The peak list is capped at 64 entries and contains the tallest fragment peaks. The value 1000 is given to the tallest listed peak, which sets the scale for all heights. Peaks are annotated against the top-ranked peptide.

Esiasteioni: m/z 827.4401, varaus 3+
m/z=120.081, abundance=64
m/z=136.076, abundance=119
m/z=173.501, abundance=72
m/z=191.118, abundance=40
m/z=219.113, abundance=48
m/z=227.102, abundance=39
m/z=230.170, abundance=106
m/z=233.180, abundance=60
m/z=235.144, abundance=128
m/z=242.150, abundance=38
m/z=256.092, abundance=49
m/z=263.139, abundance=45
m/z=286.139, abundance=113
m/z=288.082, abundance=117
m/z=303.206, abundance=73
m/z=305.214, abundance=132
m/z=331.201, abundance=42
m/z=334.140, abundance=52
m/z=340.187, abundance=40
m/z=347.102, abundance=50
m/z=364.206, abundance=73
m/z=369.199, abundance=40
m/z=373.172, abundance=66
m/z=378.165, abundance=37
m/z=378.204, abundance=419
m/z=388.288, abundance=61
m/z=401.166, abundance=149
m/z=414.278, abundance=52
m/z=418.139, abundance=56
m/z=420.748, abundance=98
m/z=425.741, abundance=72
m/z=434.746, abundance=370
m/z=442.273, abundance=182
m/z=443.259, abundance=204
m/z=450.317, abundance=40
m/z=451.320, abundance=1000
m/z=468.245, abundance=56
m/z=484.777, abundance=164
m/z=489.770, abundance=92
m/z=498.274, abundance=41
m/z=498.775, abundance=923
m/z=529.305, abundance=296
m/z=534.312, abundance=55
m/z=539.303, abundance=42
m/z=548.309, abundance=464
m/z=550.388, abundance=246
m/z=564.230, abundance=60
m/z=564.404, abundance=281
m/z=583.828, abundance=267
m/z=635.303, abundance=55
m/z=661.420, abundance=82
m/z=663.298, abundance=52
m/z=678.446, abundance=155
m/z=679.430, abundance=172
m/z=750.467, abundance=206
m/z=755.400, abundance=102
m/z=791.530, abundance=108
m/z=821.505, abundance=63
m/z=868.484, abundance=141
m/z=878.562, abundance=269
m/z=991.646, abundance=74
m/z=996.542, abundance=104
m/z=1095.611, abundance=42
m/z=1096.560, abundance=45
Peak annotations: 451.320: y1 | 564.404: y2 | 679.430: y3 | 750.467: y4 | 821.505: y5 | 1096.560: y7 | 442.273: b1 | 529.305: b2 | 755.400: b4 | 378.204: b4(2+) | 868.484: b5 | 434.746: b5(2+) | 996.542: b6 | 498.775: b6(2+) | 1095.611: b7 | 548.309: b7(2+) | 583.828: b8(2+) | 661.420: y3-H2O | 369.199: b4-H2O(2+) | 425.741: b5-H2O(2+) | 489.770: b6-H2O(2+) | 539.303: b7-H2O(2+) | 414.278: a1 | 191.118: internal AF-CO | 219.113: internal AF | 227.102: internal PE | 242.150: internal LQ | 334.140: internal FAD | 340.187: internal PEL | 347.102: internal ADC[Carbamidomethyl] | 418.139: internal ADC[Carbamidomethyl]A | 468.245: internal PELQ | 120.081: F immonium | 305.214: intact tag
Assignment: [TMTpro]-HSPELQVAFADC[Carbamidomethyl]AADIK[TMTpro]
Assignment confidence: 99%
PTMs: a TMTpro tag on the N-terminus, carbamidomethylation on C12 and a TMTpro tag on K17; Monoisotopic mass: 2479.3026 Da; Bond coverage: 13 of 16; Organism: Rattus norvegicus

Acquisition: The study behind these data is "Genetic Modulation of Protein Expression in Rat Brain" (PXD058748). The sample is from Rattus norvegicus. Recorded for this sample: material: whole brain. Enzyme: trypsin. The instrument in this experiment was Orbitrap Fusion; ions were fragmented by HCD.